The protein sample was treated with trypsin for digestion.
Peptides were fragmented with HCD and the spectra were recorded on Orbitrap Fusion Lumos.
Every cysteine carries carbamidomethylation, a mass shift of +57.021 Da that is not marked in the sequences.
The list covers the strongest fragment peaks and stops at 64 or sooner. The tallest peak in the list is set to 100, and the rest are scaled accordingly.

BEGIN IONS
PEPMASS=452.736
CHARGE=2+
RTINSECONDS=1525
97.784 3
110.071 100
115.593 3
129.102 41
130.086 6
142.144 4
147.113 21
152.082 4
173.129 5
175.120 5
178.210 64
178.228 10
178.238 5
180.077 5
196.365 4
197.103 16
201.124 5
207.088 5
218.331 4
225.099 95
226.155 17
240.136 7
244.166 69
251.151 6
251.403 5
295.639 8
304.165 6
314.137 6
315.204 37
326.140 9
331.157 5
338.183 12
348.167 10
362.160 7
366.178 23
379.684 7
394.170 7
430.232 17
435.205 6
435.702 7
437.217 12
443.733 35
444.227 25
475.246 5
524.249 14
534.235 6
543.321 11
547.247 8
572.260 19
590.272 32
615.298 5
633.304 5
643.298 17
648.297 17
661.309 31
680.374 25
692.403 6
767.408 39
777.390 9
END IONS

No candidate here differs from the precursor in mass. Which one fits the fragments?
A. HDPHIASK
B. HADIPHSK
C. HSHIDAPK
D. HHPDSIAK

Option C.

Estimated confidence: secure
What each peak is: [(110.071, "imm. H"), (225.099, "b(2)"), (244.166, "y(2)"), (129.102, "y(1)-H2O"), (767.408, "y(7)"), (315.204, "y(3)"), (443.733, "precursor-H2O^2+"), (590.272, "b(5)"), (661.309, "b(6)"), (444.227, "precursor-NH3^2+"), (680.374, "y(6)"), (366.178, "int HID"), (147.113, "y(1)"), (572.260, "b(5)-H2O"), (226.155, "y(2)-H2O"), (430.232, "y(4)"), (643.298, "b(6)-H2O"), (197.103, "a(2)"), (338.183, "int SHI"), (437.217, "int HIDA"), (543.321, "y(5)"), (295.639, "b(5)^2+"), (379.684, "b(7)^2+"), (362.160, "b(3)"), (130.086, "y(1)-NH3"), (251.151, "int HI"), (207.088, "b(2)-H2O"), (331.157, "b(6)^2+"), (475.246, "b(4)")]